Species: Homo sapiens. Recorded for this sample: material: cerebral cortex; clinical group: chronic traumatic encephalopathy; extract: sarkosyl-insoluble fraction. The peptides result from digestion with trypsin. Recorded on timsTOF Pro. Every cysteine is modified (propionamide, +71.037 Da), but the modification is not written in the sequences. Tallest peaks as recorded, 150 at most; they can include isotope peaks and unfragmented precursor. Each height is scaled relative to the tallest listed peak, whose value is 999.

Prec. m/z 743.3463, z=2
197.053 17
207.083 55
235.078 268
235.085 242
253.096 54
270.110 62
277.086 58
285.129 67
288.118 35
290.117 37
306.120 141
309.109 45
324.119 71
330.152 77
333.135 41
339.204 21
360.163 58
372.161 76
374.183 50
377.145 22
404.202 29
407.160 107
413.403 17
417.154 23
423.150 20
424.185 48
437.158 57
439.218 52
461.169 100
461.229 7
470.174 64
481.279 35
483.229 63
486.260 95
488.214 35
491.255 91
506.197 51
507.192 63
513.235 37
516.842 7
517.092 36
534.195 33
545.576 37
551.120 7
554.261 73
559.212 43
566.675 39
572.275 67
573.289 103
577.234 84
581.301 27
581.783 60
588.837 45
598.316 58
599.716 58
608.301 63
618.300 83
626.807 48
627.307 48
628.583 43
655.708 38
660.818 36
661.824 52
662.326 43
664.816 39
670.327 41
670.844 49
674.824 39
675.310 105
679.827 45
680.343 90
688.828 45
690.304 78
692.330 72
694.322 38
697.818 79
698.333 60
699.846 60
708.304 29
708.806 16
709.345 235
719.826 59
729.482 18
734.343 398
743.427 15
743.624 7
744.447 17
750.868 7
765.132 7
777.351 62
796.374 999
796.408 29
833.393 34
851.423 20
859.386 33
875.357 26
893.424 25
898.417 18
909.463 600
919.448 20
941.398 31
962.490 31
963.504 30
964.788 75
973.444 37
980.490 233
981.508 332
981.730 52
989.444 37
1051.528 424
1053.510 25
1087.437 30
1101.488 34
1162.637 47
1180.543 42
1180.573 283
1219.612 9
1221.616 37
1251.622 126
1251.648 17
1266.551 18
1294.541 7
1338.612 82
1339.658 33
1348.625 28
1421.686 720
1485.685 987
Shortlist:
1) M(ox)SAEAALSHSYFR - near certain, 99%
Modified residues: oxidation on M1
Elemental formula: C64H96N18O21S
Calculated monoisotopic mass: 1484.6718 Da
Cleavages seen: 8 of 12
Protein's organism: Homo sapiens
Measured neutral mass: 1484.678 Da
Order taken from the database: M1-S2, S10-R13
Explained peaks:
- y4+, 572.28
- y5+, 709.35
- y6+, 796.37
- y7+, 909.46
- y8+, 980.49
- y9+, 1051.53
- y10+, 1180.57
- y11+, 1251.62
- b2+, 235.08
- b3+, 306.12
- b5+, 506.20
- b6+, 577.23
- b7+, 690.30
- b8+, 777.35
- y5-NH3+, 692.33
- y8-H2O+, 962.49
- y10-H2O++, 581.78
- y12-H2O++, 660.82
- b4-H2O+, 417.15
- b6-CH4SO+, 513.24
- b6-H2O+, 559.21
- a2+, 207.08
- a7+, 662.33
- p-H2O++, 734.34
- p+, 1485.69